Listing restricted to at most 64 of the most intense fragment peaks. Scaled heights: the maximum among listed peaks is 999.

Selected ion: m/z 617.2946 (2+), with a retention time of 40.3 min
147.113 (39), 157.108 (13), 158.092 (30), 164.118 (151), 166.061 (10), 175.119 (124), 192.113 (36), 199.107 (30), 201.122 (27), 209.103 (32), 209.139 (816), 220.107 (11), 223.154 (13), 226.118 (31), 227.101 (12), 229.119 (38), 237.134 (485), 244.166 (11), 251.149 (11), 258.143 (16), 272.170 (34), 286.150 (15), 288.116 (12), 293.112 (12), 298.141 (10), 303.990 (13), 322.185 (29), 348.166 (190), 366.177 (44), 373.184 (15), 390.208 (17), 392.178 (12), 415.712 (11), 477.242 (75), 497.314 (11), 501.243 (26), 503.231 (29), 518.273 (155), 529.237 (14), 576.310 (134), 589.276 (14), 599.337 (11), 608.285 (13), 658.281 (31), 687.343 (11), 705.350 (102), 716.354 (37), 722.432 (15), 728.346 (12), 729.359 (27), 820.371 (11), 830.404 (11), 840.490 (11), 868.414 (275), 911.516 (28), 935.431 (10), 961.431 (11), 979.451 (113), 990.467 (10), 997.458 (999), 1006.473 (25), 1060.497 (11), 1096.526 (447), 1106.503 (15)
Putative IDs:
  HVEYEVSSQR 0.99
PTMs: none | Molecular formula: C52H80N16O19 | Monoisotopic mass: 1232.5786 Da | Mass error: -3.2 ppm | Matched intensity: 81% | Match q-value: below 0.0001 | Protein match: Sorting nexin-8 (SNX8, Q9Y5X2) | Residues: 92-101 | Protein's organism: Homo sapiens | Order not shown by the fragments: S8-Q9
Fragment matches: 157.11 y(1)-H2O, 158.09 y(1)-NH3, 175.12 y(1), 201.12 int VE-CO, 209.14 a(2), 229.12 int VE, 237.13 b(2), 286.15 y(2)-NH3, 293.11 int EY, 348.17 b(3)-H2O, 366.18 b(3), 373.18 y(3)-NH3, 390.21 y(3), 392.18 int VEY, 477.24 y(4), 501.24 a(4), 529.24 b(4), 576.31 y(5), 608.29 prec-H2O^2, 658.28 b(5), 687.34 y(6)-H2O, 705.35 y(6), 868.41 y(7), 979.45 y(8)-H2O, 997.46 y(8), 1096.53 y(9)

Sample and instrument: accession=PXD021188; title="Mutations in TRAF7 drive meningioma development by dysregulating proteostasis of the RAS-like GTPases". Sample from Homo sapiens. The sample: material: primary meningeal cells; extract: tryptic digest, total proteome. Protein digestion was performed with trypsin. Which instrument? Q Exactive HF.